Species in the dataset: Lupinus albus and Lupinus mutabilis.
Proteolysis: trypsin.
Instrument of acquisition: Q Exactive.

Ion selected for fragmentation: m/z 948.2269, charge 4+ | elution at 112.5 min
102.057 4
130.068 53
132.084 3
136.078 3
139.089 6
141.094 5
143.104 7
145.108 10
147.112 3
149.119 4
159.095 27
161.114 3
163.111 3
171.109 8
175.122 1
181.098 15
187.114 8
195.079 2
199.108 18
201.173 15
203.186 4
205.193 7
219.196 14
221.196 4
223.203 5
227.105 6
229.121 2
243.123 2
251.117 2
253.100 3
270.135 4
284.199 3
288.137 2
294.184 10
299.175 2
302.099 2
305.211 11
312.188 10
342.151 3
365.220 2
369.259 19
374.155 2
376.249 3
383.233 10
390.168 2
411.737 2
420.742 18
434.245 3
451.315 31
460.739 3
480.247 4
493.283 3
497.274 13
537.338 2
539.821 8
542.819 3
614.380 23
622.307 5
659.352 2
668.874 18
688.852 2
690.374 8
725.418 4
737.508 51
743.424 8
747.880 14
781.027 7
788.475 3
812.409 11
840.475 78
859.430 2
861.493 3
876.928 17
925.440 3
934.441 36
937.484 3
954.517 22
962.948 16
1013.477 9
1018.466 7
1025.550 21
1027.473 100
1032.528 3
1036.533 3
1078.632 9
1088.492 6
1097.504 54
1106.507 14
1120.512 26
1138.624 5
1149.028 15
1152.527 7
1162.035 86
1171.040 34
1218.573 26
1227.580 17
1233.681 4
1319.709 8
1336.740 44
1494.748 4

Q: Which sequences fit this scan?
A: [+304.2054]-K[+304.2054]PEDWDDEEDGEWTIPTIANPEYK[+304.2054]
Estimated confidence: 99%

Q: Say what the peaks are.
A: 1027.473 = b12++, 1162.035 = b14-H2O++, 840.475 = y4+, 737.508 = b1+, 1336.740 = y9+, 934.441 = b10++, 1171.040 = b14++, 451.315 = y1+, 1218.573 = b15-H2O++, 1120.512 = b13++, 614.380 = y2+, 954.517 = y5+, 1025.550 = y6+, 369.259 = b1++, 199.108 = int(PT), 420.742 = y4++, 668.874 = y9++, 876.928 = b9++, 1227.580 = b15++, 962.948 = b11++, 181.098 = int(PT-H2O), 747.880 = b7++, 497.274 = int(PTIAN), 305.211 = cleaved tag, 812.409 = b8++, 312.188 = int(TIP), 1078.632 = b4+, 743.424 = y3+, 539.821 = b4++, 690.374 = b6++, 1319.709 = y9-NH3+, 1018.466 = b12-H2O++, 1138.624 = y7+, 725.418 = y10++, 1494.748 = b7+, 925.440 = b10-H2O++, 136.078 = immonium Y, 937.484 = y5-NH3+, 390.168 = int(PEY), 411.737 = y4-H2O++, 302.099 = int(EDG)

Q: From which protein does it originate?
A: Calreticulin (LLUT_LOCUS1186, A0AAV1VT50, Lupinus luteus), residues 255 to 278.

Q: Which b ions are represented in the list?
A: b1, b4, b6, b7, b8, b9, b10, b11, b12, b13, b14 and b15.

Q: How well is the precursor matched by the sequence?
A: The theoretical value, m/z 948.2279, yields a relative error of -1.1 ppm.